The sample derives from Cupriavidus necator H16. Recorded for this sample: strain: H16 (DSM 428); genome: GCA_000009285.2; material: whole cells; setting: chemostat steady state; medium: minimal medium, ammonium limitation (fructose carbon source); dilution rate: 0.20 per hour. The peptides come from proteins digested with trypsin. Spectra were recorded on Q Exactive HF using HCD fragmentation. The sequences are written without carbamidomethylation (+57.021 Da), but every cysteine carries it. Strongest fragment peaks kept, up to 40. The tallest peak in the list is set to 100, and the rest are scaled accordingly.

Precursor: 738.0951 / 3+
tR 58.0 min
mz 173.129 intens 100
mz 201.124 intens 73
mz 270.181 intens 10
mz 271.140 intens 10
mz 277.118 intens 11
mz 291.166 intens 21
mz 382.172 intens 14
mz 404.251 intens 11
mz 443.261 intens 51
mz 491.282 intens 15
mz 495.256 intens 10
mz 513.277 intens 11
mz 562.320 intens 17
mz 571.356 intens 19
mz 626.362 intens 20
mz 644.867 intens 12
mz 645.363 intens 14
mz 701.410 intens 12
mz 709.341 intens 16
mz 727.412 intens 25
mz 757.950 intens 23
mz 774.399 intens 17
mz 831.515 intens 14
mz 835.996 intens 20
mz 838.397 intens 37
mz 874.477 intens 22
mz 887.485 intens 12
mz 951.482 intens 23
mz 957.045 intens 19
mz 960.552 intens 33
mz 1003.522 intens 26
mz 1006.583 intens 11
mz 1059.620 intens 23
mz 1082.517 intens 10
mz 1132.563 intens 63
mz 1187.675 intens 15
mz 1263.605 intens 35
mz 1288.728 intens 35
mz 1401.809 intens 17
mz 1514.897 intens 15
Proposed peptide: SLVGNAGVLLTQVEFLKPGAAK
Conf.: 99%
Modifications: none
Molecular formula: C101H170N26O29
Monoisotopic mass: 2211.2627 Da
Precursor mass error: +0.3 ppm
Intensity explained: 57%
Bonds covered: 12 of 21
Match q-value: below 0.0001
Taxon: Cupriavidus necator
Order taken from the database: S1-L2, G4-A6, G7-V8, F15-L16, P18-K22
Assigned peaks: 173.129 a2+, 201.124 b2+, 443.261 y5+, 1288.728 y12+, 960.552 y9+, 1059.620 y10+, 757.950 y14++, 835.996 y16++, 957.045 y19++, 571.356 y6+, 1401.809 y13+, 1187.675 y11+, 1514.897 y14+, 645.363 y12++ iso1, 831.515 y8+, 644.867 y12++, 701.410 y13++, 277.118 int EF, 1006.583 y20++, 270.181 int LVG, 271.140 int VGN
Likely also present: RLDQITFEEMLEM[Oxidation]ASLGSK (3+, m/z 738.70): 291.166 y3+, 404.251 y4+, 491.282 y5+, 513.277 b4+, 562.320 y6+, 626.362 b5+, 727.412 b6+, 838.397 y8+, 874.477 b7+, 951.482 y9+, 1003.522 b8+, 1082.517 y10+, 1132.563 b9+, 1263.605 b10+